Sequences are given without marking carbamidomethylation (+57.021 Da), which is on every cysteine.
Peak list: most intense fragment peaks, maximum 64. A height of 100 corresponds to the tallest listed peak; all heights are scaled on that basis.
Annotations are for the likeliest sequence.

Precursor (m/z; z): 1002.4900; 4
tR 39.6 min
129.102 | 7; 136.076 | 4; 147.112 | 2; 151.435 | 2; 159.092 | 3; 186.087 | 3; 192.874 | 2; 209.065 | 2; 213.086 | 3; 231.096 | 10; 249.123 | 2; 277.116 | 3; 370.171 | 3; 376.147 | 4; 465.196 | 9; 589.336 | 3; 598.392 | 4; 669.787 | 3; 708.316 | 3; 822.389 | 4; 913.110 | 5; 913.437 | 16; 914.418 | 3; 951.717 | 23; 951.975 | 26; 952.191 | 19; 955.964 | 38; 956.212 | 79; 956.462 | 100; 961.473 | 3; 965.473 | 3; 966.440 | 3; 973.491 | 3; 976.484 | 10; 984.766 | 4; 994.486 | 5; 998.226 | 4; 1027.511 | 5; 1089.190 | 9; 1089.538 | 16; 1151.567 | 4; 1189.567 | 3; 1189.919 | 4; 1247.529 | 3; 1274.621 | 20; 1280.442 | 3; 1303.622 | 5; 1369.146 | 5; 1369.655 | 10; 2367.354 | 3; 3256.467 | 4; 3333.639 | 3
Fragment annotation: y1-H2O 129.102, y1 147.112, W immonium 159.092, b2 186.087, int(NPGT) 370.171, y7 589.336, y16²⁺ 822.389, y26³⁺ 913.110, y26³⁺ M+1 913.437, y36⁴⁺ 955.964, y36⁴⁺ M+1 956.212, y19-H2O²⁺ 956.462, y19²⁺ 965.473, y10 976.484, y31³⁺ 1089.190, y13 1303.622, y26²⁺ 1369.146, y26²⁺ M+1 1369.655
Call: ANPGTNWGETLKPGPQQNWASKPQDNNVSNWGGAASVK as its M+1 isotope
How sure: toss-up, 55%
Alternatives: other [toss-up, 45%]
Precursor neutral mass: 4005.931 Da (M+1 peak)

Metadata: Organism(s): Homo sapiens. Protease for the digest: trypsin. Fragmentation by HCD.